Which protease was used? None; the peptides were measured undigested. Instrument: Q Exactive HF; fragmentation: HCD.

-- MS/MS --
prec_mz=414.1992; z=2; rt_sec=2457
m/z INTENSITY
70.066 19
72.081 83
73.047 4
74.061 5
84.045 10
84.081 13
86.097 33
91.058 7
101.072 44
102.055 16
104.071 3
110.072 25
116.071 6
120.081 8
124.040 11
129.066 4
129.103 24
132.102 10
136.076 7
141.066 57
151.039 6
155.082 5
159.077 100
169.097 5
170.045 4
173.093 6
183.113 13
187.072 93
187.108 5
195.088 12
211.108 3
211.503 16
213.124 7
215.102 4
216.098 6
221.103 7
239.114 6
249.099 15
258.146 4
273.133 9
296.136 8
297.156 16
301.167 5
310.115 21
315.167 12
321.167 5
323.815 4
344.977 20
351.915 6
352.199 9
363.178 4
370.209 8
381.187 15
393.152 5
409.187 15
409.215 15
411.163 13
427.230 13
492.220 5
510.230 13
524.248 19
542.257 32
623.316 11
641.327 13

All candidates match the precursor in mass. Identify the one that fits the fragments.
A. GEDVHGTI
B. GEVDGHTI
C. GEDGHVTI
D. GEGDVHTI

GEVDGHTI (B). b and y ions matched: 5 for A, 7 for B, 4 for C and 5 for D.

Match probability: 99%
Peak labels: 72.081 (V immonium), 74.061 (T immonium), 84.045 (E-H2O immonium), 86.097 (L/I immonium), 102.055 (E immonium), 110.072 (H immonium), 132.102 (y(1)), 159.077 (a(2)), 187.072 (b(2)), 187.108 (int. VD-CO), 195.088 (int. GH), 215.102 (int. VD), 221.103 (int. HT-H2O), 239.114 (int. HT), 258.146 (a(3)), 296.136 (int. GHT), 310.115 (int. DGH), 321.167 (y(6)++), 352.199 (y(3)-H2O), 370.209 (y(3)), 409.187 (int. VDGH), 411.163 (int. DGHT), 427.230 (y(4)), 524.248 (y(5)-H2O), 542.257 (y(5)), 623.316 (y(6)-H2O), 641.327 (y(6))